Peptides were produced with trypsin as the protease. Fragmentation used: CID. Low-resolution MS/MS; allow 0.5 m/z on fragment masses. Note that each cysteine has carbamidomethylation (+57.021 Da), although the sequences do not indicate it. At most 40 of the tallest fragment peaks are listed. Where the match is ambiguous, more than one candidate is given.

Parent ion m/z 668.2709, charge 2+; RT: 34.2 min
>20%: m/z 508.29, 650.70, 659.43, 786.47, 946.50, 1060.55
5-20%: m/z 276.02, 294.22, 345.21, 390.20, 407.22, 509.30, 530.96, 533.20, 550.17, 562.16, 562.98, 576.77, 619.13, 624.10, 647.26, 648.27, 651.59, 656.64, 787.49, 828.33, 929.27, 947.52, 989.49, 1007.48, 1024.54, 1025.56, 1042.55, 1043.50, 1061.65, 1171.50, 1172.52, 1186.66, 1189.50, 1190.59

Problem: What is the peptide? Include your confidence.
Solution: CDNCDYTLFK 0.99

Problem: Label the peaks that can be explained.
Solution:
y2: 294.22
y3: 407.22
y4: 508.29
y6: 786.47
y7: 946.50
y8: 1060.55
y8(2+): 530.96
b2: 276.02
b3: 390.20
b4: 550.17
b6: 828.33
b7: 929.27
b9: 1189.50
y8-17: 1043.50
b4-17: 533.20
b5-18: 647.26
b5-17: 648.27
b9-18: 1171.50
b9-17: 1172.52
precursor-18(2+): 659.43
y4 iso1: 509.30
y6 iso1: 787.49
y7 iso1: 947.52
y8 iso1: 1061.65
b9 iso1: 1190.59

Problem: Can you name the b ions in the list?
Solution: b2, b3, b4, b6, b7 and b9.

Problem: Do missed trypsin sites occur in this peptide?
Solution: Missed cleavages: none.